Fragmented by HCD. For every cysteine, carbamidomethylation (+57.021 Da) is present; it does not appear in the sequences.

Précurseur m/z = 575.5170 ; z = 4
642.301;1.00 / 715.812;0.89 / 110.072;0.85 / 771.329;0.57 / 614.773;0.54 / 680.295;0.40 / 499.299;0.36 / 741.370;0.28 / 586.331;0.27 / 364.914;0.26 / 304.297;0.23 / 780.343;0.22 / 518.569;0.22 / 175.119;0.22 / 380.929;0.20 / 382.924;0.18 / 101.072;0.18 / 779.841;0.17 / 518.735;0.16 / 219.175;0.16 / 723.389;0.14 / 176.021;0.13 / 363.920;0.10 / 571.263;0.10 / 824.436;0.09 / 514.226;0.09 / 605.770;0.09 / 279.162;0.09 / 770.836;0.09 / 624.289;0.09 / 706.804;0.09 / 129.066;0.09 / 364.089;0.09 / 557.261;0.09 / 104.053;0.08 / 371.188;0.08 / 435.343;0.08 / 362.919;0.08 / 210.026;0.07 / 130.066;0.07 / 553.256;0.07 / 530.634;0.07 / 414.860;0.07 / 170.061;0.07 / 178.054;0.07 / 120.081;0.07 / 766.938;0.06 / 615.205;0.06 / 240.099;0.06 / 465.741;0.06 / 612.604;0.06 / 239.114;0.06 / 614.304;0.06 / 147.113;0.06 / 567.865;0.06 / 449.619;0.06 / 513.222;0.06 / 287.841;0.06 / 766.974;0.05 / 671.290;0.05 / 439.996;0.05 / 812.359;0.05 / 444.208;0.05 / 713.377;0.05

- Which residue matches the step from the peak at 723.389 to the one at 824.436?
  The difference is 101.047, which corresponds to threonine (T), residue mass 101.048.

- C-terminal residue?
  R = arginine.

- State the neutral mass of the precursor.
  With 1.00728 as the proton mass, (m/z − 1.00728) × 4 = 2298.039 Da.

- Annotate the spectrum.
  101.072,imm Q
104.053,imm M
110.072,imm H
120.081,imm F
175.119,y1
239.114,int. TH
371.188,b8^2+
499.299,y4
553.256,y14^3+
557.261,y9^2+
571.263,b6
586.331,y5
605.770,y10-H2O^2+
614.304,a7
614.773,y10^2+
624.289,b7-H2O
642.301,b7
671.290,y11-H2O^2+
680.295,y11^2+
706.804,y12-H2O^2+
713.377,a8
715.812,y12^2+
723.389,y6
741.370,b8
770.836,y13-H2O^2+
771.329,y13-NH3^2+
779.841,y13^2+
780.343,y13^2+ isotope
824.436,y7

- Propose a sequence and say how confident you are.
    GGHFTAAVQAMDCETHSPQVR (99%)